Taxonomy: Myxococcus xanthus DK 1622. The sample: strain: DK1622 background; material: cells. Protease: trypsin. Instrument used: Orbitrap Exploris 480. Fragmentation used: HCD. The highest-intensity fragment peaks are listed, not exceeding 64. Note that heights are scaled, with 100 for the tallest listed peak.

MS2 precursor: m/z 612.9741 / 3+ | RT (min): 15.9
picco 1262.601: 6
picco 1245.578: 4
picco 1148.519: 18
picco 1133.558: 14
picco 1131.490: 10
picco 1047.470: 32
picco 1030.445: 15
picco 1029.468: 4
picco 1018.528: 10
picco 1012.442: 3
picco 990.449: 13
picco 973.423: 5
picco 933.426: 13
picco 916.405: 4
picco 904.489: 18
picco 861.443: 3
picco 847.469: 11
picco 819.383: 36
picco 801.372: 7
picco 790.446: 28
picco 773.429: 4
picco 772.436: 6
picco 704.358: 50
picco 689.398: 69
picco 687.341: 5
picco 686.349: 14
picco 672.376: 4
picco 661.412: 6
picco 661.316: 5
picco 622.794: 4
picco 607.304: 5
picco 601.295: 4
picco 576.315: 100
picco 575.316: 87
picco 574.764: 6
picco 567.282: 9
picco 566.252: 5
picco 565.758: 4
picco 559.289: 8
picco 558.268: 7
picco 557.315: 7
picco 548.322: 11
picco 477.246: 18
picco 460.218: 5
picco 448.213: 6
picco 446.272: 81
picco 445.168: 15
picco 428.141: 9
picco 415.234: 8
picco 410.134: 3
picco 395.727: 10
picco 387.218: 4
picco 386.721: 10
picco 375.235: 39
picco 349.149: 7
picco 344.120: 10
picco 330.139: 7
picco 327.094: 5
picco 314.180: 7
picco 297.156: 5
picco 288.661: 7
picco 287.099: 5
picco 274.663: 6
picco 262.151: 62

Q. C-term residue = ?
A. It is arginine (R).

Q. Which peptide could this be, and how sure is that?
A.
#1 KGQYVITGGNDEEAISR, confident

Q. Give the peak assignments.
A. 262.15 y2, 375.24 y3, 446.27 y4, 575.32 y5, 704.36 y6, 819.38 y7, 933.43 y8, 990.45 y9, 1047.47 y10, 1148.52 y11, 574.76 y11++, 314.18 b3, 477.25 b4, 576.32 b5, 288.66 b5++, 689.40 b6, 790.45 b7, 395.73 b7++, 847.47 b8, 904.49 b9, 1018.53 b10, 1133.56 b11, 567.28 b11++, 1262.60 b12, 686.35 y6-H2O, 801.37 y7-H2O, 916.41 y8-NH3, 973.42 y9-NH3, 1029.47 y10-H2O, 1030.45 y10-NH3, 1131.49 y11-NH3, 565.76 y11-H2O++, 566.25 y11-NH3++, 297.16 b3-NH3, 460.22 b4-NH3, 559.29 b5-NH3, 672.38 b6-NH3, 772.44 b7-H2O, 386.72 b7-H2O++, 415.23 b8-H2O++, 1245.58 b12-NH3, 622.79 b12-H2O++, 548.32 a5, 607.30 precursor-NH3+++, 287.10 internal-GND, 330.14 internal-TGGN, 344.12 internal-GGND, 349.15 internal-GQY

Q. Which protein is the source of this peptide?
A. Fumarate hydratase class I (fumB, Q1D7K8), residues 139 to 155.

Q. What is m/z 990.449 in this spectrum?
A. The ion at m/z 990.449 is y9, corresponding to the last 9 residues (GNDEEAISR), charge 1+.

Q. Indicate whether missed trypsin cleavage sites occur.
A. 1 found, after K1.